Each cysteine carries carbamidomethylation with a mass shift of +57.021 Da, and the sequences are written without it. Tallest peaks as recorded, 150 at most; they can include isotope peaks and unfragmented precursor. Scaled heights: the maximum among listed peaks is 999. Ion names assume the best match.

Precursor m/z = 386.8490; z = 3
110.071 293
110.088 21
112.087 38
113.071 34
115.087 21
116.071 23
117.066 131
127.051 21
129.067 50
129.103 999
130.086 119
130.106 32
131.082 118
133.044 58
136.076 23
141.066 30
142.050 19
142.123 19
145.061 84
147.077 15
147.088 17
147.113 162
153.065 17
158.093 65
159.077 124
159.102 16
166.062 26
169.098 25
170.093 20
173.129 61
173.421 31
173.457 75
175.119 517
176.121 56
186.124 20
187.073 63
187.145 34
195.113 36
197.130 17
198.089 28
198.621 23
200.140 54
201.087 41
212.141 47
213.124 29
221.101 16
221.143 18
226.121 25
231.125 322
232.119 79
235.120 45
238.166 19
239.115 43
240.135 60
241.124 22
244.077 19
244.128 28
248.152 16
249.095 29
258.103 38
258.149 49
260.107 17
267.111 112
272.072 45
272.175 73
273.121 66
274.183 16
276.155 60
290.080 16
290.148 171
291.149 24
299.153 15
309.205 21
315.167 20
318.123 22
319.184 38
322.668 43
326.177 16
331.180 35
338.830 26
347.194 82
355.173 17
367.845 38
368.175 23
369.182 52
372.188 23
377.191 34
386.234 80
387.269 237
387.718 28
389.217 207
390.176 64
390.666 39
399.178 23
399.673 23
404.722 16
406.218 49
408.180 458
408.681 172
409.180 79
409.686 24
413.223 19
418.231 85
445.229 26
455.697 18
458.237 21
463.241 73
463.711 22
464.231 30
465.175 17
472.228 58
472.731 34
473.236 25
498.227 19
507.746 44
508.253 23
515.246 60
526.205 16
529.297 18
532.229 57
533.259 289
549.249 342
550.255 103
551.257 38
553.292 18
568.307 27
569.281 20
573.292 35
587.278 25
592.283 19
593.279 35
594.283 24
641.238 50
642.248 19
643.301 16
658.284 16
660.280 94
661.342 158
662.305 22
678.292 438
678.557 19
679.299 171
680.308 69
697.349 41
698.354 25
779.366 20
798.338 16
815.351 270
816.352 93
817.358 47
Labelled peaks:
* 175.119 = y1
* 290.148 = y2
* 389.217 = y3
* 195.113 = y3++
* 549.249 = y4
* 678.292 = y5
* 815.351 = y6
* 408.180 = y6++
* 472.228 = y7++
* 507.746 = y8++
* 367.845 = y9+++
* 145.061 = b2
* 158.093 = y1-NH3
* 273.121 = y2-NH3
* 372.188 = y3-NH3
* 660.280 = y5-H2O
* 399.178 = y6-H2O++
* 463.711 = y7-NH3++
* 127.051 = b2-H2O
* 198.089 = b3-H2O
* 463.241 = b5-H2O
* 464.231 = b5-NH3
* 592.283 = b6-H2O
* 117.066 = a2
* 131.082 = internal SA-CO
* 141.066 = internal SA-H2O
* 159.077 = internal SA
* 200.140 = internal AK
* 239.115 = internal HE-CO
* 260.107 = internal CV
* 267.111 = internal HE
* 272.072 = internal EC-H2O
* 290.080 = internal EC
* 110.071 = immonium H
* 112.087 = immonium R-NH3
* 133.044 = immonium C(cam)
* 176.121 = y1 13C
* 291.149 = y2 13C
* 408.681 = y6++ 13C
* 409.180 = y6++ 13C2
* 472.731 = y7++ 13C
* 473.236 = y7++ 13C2
* 508.253 = y8++ 13C
* 550.255 = y4 13C
* 551.257 = y4 13C2
* 679.299 = y5 13C
* 680.308 = y5 13C2
* 816.352 = y6 13C
* 817.358 = y6 13C2
Proposed sequence: GSAKHECVDR (99%)
Modifications: only the fixed ones
Calculated monoisotopic mass: 1157.5248 Da
Bond coverage: 9 of 9
From protein: Phosphate acetyltransferase (pta, D5RD20)
Species: Fusobacterium nucleatum

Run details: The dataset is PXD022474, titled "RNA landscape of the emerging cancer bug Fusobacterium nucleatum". The sample under study is from Fusobacterium nucleatum subsp. nucleatum ATCC 23726. The study maps the RNA landscape of Fusobacterium nucleatum and tests the regulatory sRNA FoxI by proteomics. Total protein or outer membrane fractions were analysed from bacteria carrying an empty vector, a FoxI overexpression plasmid, or a plasmid expressing the mutant FoxI-3C, with a gel region of interest analysed. Protein digestion was performed with trypsin. Instrument: Orbitrap Fusion (fragmentation by HCD).